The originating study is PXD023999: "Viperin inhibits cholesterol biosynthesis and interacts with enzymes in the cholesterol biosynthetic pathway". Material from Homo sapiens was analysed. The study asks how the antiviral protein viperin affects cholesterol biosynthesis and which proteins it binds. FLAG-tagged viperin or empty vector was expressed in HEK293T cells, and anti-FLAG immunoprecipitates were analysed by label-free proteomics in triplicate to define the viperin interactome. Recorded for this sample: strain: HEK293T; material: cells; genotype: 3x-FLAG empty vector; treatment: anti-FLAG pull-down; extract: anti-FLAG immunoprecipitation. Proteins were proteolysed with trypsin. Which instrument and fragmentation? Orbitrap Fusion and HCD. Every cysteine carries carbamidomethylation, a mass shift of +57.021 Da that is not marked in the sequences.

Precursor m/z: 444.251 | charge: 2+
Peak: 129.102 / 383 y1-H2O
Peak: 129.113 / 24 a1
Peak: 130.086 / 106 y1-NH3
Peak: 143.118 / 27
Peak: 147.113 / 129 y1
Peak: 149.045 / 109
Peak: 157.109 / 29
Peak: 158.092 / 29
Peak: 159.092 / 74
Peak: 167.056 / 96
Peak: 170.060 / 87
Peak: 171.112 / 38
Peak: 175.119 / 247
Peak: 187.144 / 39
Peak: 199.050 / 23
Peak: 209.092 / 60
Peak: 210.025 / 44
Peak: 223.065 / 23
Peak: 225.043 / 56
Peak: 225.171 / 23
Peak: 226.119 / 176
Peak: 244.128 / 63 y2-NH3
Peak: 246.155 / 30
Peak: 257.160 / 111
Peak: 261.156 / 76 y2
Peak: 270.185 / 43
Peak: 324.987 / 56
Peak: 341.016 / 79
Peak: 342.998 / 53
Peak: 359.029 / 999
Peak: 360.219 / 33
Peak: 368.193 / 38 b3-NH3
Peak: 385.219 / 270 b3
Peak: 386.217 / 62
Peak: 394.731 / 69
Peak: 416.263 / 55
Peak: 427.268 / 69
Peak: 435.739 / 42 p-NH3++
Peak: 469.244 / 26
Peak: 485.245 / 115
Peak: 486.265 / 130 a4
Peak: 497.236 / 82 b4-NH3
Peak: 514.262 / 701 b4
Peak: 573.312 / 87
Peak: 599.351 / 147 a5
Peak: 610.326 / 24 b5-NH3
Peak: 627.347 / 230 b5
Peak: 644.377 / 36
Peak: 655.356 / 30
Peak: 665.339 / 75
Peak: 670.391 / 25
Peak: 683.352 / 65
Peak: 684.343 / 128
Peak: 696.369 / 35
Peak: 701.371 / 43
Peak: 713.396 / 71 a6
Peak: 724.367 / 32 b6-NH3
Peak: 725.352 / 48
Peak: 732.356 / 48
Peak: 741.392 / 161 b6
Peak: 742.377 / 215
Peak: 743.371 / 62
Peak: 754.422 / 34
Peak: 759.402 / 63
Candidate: RIDEINK (prob. 0.60)
Observed mass: 886.487 Da